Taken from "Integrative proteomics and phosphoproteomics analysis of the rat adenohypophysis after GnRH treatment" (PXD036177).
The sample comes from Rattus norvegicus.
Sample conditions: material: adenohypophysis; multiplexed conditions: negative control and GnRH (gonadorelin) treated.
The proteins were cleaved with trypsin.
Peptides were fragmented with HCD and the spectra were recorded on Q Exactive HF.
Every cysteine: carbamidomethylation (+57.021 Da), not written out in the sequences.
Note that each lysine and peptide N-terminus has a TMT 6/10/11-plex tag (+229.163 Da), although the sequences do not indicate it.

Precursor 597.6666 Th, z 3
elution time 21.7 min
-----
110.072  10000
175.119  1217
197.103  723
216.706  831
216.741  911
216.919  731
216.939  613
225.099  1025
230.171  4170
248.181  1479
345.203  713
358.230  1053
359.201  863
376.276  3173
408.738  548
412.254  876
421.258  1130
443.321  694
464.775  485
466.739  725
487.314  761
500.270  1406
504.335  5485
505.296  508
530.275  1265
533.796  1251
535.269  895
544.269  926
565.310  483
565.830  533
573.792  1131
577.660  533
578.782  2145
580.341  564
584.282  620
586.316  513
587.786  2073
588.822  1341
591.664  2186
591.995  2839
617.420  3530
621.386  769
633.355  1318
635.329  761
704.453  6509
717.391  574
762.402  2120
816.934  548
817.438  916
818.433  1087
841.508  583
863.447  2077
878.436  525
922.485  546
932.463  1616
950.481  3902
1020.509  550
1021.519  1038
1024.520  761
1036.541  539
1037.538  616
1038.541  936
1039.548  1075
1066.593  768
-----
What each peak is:
m/z 110.072: imm(H)
m/z 197.103: int. SH-CO
m/z 225.099: int. SH
m/z 230.171: intact tag
m/z 358.230: b1
m/z 376.276: y1
m/z 412.254: y5-H2O++
m/z 421.258: y5++
m/z 464.775: y6++
m/z 487.314: y2-NH3
m/z 504.335: y2
m/z 505.296: b2
m/z 535.269: b7-H2O++
m/z 544.269: b7++
m/z 578.782: b8-H2O++
m/z 587.786: b8++
m/z 591.664: precursor-H2O+++
m/z 591.995: precursor-NH3+++
m/z 617.420: y3
m/z 633.355: b3
m/z 635.329: b9-H2O++
m/z 704.453: y4
m/z 717.391: y10++
m/z 762.402: b4
m/z 841.508: y5
m/z 863.447: b5
m/z 922.485: a6
m/z 932.463: b6-H2O
m/z 950.481: b6
Proposed peptide: QFQETSHSIQK
Confidence in the match: 0.99
Molecular formula: C73[13C]8H129N19[15N]2O24 | Calculated monoisotopic mass: 1789.9728 Da | Error: +2.9 ppm | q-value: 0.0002 | Protein: EMILIN-2 (Emilin2, F1LXD8) | Residues: 598-608 | Species: Rattus norvegicus | Precursor neutral mass: 1789.978 Da | Residues the ladder does not order: none